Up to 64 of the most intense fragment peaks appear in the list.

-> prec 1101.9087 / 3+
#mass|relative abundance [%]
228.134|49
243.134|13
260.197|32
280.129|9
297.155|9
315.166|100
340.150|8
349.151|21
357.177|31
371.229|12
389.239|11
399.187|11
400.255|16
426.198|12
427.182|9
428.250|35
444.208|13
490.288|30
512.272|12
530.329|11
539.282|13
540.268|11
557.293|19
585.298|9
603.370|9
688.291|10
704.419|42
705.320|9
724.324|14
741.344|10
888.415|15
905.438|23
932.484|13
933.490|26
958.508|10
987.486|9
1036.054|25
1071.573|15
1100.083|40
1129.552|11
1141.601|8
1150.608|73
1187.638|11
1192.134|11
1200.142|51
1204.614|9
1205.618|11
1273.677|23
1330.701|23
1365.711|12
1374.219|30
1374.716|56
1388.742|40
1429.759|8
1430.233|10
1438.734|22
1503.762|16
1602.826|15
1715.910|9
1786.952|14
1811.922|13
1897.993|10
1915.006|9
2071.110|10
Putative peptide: SLNLESNFVTGAGVQALVDALRDNDTLTEIK
Confidence in the match: very strong, 99%
Mass error: +1.5 ppm
Peak assignments:
228.13  internal-LN
243.13  internal-LE
260.20  y2
297.16  b3-18
315.17  b3
349.15  internal-SNF
357.18  internal-NLE
371.23  y3-18
389.24  y3
400.26  a4
428.25  b4
444.21  internal-NLES
490.29  y4
539.28  b5-18
540.27  b5-17
557.29  b5
603.37  y5
704.42  y6
741.34  b7-17
888.42  b8-17
905.44  b8
933.49  y8
987.49  b9-17
1036.05  y19^2
1071.57  y20^2
1100.08  y21^2
1141.60  y22-18^2
1150.61  y22^2
1200.14  y23^2
1204.61  y10
1205.62  y10 M+1
1273.68  y24^2
1330.70  y25^2
1365.71  y26-17^2
1374.22  y26^2
1374.72  y26^2 M+1
1388.74  y12
1430.23  y27-17^2
1438.73  y27^2
1503.76  y13
1602.83  y14
1715.91  y15
1786.95  y16
1915.01  y17
2071.11  y19

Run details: The sample analysed here came from Dicentrarchus labrax. Sample details: material: liver; time: 85 days of feeding. Peptides were generated by digestion with trypsin. Acquired on Q Exactive.